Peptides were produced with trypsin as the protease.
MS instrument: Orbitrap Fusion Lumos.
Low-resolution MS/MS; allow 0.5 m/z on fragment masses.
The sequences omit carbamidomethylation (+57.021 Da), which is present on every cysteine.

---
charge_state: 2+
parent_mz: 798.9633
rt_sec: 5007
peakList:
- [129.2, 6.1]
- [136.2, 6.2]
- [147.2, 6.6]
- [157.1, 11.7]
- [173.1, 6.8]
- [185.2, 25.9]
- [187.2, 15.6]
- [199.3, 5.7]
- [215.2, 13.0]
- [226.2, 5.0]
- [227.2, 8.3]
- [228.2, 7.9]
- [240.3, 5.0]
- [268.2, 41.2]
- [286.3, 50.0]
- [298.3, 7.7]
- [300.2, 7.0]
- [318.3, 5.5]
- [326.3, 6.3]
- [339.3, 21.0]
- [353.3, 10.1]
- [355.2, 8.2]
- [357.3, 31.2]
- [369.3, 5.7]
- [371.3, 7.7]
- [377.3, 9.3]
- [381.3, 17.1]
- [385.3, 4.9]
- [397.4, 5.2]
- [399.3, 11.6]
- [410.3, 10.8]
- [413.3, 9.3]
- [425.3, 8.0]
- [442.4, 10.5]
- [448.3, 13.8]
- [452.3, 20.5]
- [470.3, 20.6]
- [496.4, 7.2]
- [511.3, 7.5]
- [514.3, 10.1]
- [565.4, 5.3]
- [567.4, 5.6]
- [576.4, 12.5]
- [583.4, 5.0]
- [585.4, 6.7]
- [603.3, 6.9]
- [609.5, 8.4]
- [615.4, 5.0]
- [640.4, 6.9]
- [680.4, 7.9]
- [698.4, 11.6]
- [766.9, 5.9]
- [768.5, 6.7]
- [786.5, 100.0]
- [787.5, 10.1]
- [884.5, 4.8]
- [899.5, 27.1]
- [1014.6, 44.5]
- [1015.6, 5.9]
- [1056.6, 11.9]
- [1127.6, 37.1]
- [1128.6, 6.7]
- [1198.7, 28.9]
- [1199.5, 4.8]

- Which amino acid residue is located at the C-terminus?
  Lysine [K].

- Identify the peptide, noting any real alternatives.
  IATLALDIPLQATEK 0.99

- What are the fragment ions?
  147.2 y(1); 377.3 y(3); 448.3 y(4); 576.4 y(5); 786.5 y(7); 899.5 y(8); 1014.6 y(9); 1127.6 y(10); 1198.7 y(11); 185.2 b(2); 286.3 b(3); 399.3 b(4); 470.3 b(5); 583.4 b(6); 698.4 b(7); 129.2 y(1)-H2O; 768.5 y(7)-H2O; 268.2 b(3)-H2O; 381.3 b(4)-H2O; 452.3 b(5)-H2O; 565.4 b(6)-H2O; 680.4 b(7)-H2O; 157.1 a(2); 371.3 a(4); 442.4 a(5); 787.5 y(7) isotope; 1015.6 y(9) isotope; 1128.6 y(10) isotope; 1199.5 y(11) isotope

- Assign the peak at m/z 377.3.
  You are looking at y(3) at m/z 377.3, which corresponds to the last 3 residues (TEK), charge 1+.

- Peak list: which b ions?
  b2, b3, b4, b5, b6 and b7.

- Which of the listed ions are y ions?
  y1, y3, y4, y5, y7, y8, y9, y10 and y11.

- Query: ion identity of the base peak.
  Ion: y(7). m/z: 786.5. Corresponds to the last 7 residues (PLQATEK), charge 1+.